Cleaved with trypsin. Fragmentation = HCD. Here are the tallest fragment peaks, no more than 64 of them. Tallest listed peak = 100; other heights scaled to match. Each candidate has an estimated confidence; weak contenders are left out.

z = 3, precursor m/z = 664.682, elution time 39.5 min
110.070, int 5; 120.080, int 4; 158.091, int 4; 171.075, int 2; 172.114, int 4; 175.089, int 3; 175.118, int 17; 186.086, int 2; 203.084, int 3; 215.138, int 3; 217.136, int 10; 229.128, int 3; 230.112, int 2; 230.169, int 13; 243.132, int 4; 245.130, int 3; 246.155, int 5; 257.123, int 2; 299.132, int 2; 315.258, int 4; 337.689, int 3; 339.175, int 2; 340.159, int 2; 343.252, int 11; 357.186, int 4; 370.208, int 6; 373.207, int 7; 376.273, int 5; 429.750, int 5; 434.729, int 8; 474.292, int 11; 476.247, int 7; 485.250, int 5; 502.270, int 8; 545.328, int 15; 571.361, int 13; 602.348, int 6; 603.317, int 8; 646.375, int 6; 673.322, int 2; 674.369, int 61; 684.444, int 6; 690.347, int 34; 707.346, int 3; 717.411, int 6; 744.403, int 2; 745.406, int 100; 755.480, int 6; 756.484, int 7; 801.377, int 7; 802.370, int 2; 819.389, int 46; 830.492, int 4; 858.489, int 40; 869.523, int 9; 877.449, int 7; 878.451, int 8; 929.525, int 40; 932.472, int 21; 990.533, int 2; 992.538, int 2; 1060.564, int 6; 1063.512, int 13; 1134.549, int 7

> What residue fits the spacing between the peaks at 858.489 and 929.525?
Difference 71.036, in line with alanine (A) (residue mass 71.037).

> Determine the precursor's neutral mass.
Mass (neutral) 1991.024 Da, computed as (m/z − 1.00728) × 3.

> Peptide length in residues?
Residues: 16.

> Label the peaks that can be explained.
y1 +R	175.118
y2 +A	246.155
y4 +QQ	502.270
y5 +T	603.317
y6 +S	690.347
y7 +E	819.389
y8 +I	932.472
y9 +M	1063.512
y10 +A	1134.549
b1 +[+229.1629]-L	343.252
b2 +M	474.292
b3 +A	545.328
b4 +E	674.369
b5 +A	745.406
b6 +L	858.489
b7 +A	929.525
b8 +M	1060.564
y1-NH3	158.091
y2-NH3	229.128
y3-NH3	357.186
y6-NH3	673.322
y7-H2O	801.377
y7-NH3	802.370
a1	315.258
a4	646.375
a5	717.411
a6	830.492
int MA-CO	175.089
int MA	203.084
int IE-CO	215.138
int MI-CO	217.136
int TQ	230.112
int IE	243.132
int MI	245.130
int QQ	257.123
whole tag	230.169

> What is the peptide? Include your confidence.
{"[+229.1629]-LMAEALAMIESTQQAR": "99%"}
Probably mixed in: [+229.1629]-ILDIANMLGLSNTVMR, 3+, precursor 664.03. Ions: b3 571.361, b4 684.444, y6 707.346, b5 755.480, b6 869.523, y8 877.449, y9 990.533